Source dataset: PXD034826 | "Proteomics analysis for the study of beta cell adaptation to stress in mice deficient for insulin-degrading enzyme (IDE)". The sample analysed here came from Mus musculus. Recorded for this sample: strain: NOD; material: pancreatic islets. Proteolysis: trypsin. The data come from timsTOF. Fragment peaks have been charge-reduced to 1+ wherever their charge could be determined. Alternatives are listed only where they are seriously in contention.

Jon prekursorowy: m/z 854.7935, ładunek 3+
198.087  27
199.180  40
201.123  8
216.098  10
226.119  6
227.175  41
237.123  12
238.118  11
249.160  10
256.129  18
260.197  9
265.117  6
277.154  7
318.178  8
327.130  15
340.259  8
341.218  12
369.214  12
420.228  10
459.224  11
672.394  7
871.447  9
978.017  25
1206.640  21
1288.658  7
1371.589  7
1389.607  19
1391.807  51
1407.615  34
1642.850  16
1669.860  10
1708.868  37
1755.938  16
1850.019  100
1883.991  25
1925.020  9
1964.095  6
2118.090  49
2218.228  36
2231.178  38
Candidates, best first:
1) (+57.02)-GTEPSALPFVDPNARPLAPEVSIK	35%
Marked peaks: y17 at 1850.019, y13 at 1391.807, y21 at 2218.228, b2-H2O at 198.087, internal PSA at 256.129, b3-H2O at 327.130, internal PSAL at 369.214, internal PFVD at 459.224, internal PSA-H2O at 238.118, b2 at 216.098, y2 at 260.197, y6 at 672.394